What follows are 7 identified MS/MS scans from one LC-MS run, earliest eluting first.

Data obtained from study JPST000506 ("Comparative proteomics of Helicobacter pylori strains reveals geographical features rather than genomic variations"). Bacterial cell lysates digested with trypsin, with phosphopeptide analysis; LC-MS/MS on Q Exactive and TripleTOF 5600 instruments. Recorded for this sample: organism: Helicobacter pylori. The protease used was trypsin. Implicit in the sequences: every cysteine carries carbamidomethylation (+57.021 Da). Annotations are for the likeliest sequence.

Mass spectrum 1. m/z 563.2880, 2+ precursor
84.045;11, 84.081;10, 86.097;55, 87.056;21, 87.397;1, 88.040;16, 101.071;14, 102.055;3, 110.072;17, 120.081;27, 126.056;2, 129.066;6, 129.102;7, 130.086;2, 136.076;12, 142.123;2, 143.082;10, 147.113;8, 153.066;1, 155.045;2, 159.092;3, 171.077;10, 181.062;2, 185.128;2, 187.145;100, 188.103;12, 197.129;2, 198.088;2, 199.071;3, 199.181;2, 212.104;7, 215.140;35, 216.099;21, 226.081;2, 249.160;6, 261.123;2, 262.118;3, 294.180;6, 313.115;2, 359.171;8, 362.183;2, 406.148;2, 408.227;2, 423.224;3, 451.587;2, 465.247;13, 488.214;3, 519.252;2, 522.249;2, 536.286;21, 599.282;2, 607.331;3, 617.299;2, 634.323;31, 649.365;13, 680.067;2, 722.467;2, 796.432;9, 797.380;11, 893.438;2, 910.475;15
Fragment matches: 86.10 (imm L/I), 120.08 (imm F), 216.10 (b2), 536.29 (y5), 87.06 (a1), 910.48 (y8), 649.37 (y6), 465.25 (y4), 188.10 (a2), 84.08 (imm K-NH3), 796.43 (y7), 147.11 (y1), 129.10 (y1-H2O), 294.18 (y2), 199.07 (b2-NH3), 130.09 (y1-NH3), 893.44 (y8-NH3), 198.09 (b2-H2O), 313.12 (b3-NH3), 408.23 (y3), 519.25 (y5-NH3)
Interpretation: NTNFLAGNFK
How sure: 99%

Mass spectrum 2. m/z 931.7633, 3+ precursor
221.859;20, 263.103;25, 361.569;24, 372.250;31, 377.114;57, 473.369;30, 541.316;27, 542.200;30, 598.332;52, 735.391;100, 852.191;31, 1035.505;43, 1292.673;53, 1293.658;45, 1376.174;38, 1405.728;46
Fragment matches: 735.39 (y7), 377.11 (b3), 1292.67 (y12), 598.33 (y6), 1405.73 (y13), 1035.51 (y9), 541.32 (y5)
Interpretation: SCELNHAEGCMVLGSLYHHGVGTHK
How sure: 90%

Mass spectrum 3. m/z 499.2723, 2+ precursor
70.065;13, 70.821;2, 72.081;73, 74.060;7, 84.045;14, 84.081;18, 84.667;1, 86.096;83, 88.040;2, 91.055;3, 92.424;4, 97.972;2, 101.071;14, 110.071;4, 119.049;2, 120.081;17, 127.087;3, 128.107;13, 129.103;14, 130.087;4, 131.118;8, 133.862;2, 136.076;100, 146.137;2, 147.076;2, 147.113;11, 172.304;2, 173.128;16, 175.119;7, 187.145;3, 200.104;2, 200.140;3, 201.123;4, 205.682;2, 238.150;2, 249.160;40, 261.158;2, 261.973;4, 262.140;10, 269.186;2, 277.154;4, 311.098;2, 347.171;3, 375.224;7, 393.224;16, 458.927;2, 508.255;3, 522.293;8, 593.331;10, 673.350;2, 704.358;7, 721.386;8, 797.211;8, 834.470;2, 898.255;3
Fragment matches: 136.08 (imm Y), 86.10 (imm L/I), 249.16 (a2), 84.08 (imm K-NH3), 120.08 (imm F), 101.07 (imm Q), 84.05 (imm Q-NH3), 129.10 (y1-H2O), 147.11 (y1), 262.14 (y2), 593.33 (y5), 721.39 (y6), 522.29 (y4), 704.36 (y6-NH3), 375.22 (y3), 130.09 (y1-NH3), 277.15 (b2), 347.17 (int(QAF)), 834.47 (y7), 88.04 (imm D), 200.10 (int(QA)), 261.16 (int(FL))
Interpretation: YLQAFLDK
How sure: 99%

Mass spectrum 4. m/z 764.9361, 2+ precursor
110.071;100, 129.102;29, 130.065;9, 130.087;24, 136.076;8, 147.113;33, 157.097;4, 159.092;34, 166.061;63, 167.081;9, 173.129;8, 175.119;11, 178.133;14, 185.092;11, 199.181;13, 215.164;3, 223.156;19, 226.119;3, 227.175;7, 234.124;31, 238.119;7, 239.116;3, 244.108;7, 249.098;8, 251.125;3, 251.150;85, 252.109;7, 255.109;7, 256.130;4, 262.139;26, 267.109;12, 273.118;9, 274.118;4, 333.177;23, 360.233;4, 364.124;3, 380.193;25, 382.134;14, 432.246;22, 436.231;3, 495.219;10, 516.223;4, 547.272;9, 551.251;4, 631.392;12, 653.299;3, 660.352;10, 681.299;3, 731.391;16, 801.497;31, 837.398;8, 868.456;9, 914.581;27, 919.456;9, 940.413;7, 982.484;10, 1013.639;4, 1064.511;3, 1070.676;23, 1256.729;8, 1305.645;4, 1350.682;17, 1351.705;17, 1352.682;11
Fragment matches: 159.09 (imm W), 801.50 (y8), 914.58 (y9), 1070.68 (y11), 631.39 (y6), 175.12 (y1), 273.12 (b3), 1256.73 (y12), 255.11 (b3-H2O), 360.23 (y3), 516.22 (b5), 1013.64 (y10)
Interpretation: GSQWGVIGLGTIGKR
How sure: 99%
Probable second peptide in the scan: IHEDWGTTPSAINHALDVADK/3 at m/z 764.04, with 147.11 (y1), 251.15 (b2), 262.14 (y2), 333.18 (y3), 380.19 (b3), 432.25 (y4), 495.22 (b4), 547.27 (y5), 681.30 (b5), 731.39 (y7), 868.46 (y8), 940.41 (b8)

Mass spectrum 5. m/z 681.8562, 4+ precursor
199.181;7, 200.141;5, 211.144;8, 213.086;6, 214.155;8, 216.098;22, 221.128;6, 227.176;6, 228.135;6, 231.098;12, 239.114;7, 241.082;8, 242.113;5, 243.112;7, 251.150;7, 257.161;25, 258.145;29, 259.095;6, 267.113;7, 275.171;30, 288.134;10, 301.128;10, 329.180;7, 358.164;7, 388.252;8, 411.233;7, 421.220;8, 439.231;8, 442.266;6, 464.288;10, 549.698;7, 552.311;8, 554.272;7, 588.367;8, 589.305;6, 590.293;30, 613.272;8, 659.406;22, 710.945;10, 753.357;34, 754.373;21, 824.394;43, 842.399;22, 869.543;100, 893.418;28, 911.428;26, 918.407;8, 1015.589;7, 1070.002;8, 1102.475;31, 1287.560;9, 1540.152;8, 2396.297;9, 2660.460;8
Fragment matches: 869.54 (y8), 824.39 (b7-H2O), 753.36 (b6-H2O), 590.29 (b5-H2O), 275.17 (y2), 258.15 (y2-NH3), 911.43 (b8-H2O), 257.16 (y2-H2O), 842.40 (b7), 216.10 (int(SQ)), 659.41 (y6), 231.10 (a2), 301.13 (int(HY)), 211.14 (int(PI)), 588.37 (y5), 241.08 (b2-H2O), 439.23 (int(LSTH)), 388.25 (y3), 358.16 (b3), 329.18 (int(SQL)), 239.11 (int(TH)), 199.18 (int(LL-CO)), 251.15 (int(LH)), 227.18 (int(LL)), 259.10 (b2), 442.27 (int(SQLL))
Interpretation: EEVLHYASCSQLLSTHPIALSIQK
How sure: 90%

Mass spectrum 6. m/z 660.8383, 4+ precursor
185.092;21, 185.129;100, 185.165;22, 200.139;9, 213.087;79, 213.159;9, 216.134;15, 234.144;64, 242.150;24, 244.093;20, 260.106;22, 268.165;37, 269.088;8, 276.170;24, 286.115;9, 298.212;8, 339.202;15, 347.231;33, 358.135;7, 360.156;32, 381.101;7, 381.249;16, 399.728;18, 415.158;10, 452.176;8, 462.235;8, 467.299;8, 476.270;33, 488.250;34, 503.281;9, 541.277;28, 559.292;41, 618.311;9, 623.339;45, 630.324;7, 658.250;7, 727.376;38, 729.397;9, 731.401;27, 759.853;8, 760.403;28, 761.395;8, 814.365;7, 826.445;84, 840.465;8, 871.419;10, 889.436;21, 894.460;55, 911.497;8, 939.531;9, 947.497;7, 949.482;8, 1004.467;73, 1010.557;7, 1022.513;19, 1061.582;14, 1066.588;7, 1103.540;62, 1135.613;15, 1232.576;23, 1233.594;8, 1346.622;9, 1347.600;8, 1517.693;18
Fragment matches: 185.13 (b2), 213.09 (int(PD)), 1004.47 (y8), 234.14 (y2), 1103.54 (y9), 894.46 (b9-NH3), 623.34 (y5), 268.17 (int(PAV)), 488.25 (int(PDFK)), 476.27 (y4), 347.23 (y3), 360.16 (int(PDF)), 760.40 (y6), 276.17 (int(FK)), 1232.58 (y10), 185.17 (int(VL-CO)), 889.44 (y7), 185.09 (int(PD-CO)), 244.09 (int(NE)), 1517.69 (y13), 381.25 (int(PAVL)), 216.13 (y2-H2O), 339.20 (int(APAV)), 415.16 (int(GNNE)), 871.42 (y7-H2O), 200.14 (int(KA)), 213.16 (int(VL)), 1346.62 (y11), 286.12 (int(GNN)), 462.24 (int(DFKA)), 911.50 (b9), 949.48 (y17^2+), 840.47 (b8), 1010.56 (b10), 358.14 (int(NNE))
Interpretation: LAPDFKAPAVLGNNEVDEHFELSK
How sure: 99%
Probable second peptide in the scan: AILQYIDENIK/2 at m/z 660.36, with 298.21 (b3), 503.28 (y4), 618.31 (y5), 1022.51 (y8)

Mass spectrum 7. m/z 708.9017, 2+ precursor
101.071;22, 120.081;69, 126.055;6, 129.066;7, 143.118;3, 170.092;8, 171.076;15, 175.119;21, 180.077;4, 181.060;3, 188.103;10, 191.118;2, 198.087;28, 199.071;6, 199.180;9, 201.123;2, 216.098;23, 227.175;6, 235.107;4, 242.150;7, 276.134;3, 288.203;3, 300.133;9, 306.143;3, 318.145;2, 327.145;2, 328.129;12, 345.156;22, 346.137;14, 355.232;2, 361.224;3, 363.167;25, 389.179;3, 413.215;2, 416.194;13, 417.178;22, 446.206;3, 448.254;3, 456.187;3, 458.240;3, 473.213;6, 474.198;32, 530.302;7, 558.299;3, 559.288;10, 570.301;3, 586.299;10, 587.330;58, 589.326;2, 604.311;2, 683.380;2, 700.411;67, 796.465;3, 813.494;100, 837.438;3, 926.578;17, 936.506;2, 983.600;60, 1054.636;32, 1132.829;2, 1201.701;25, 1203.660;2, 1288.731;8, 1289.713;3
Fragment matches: 813.49 (y7), 120.08 (imm F), 700.41 (y6), 983.60 (y9), 587.33 (y5), 1054.64 (y10), 474.20 (b5-NH3), 198.09 (b2-H2O), 363.17 (b3), 1201.70 (y11), 216.10 (b2), 345.16 (b3-H2O), 101.07 (a1), 417.18 (b4-NH3), 175.12 (y1), 926.58 (y8), 346.14 (b3-NH3), 416.19 (b4-H2O), 586.30 (b6-H2O), 188.10 (a2), 199.18 (int(II-CO)), 1288.73 (y12), 129.07 (int(AG)), 530.30 (y4), 242.15 (int(QI)), 473.21 (b5-H2O), 199.07 (b2-NH3), 227.18 (int(II)), 235.11 (int(SF)), 288.20 (y2), 570.30 (y5-NH3), 796.47 (y7-NH3), 276.13 (int(FAG)), 306.14 (int(SFA)), 683.38 (y6-NH3), 355.23 (int(AGII)), 604.31 (b6), 413.22 (int(IGNQ))
Interpretation: QSFAGIIIGNQIR
How sure: 99%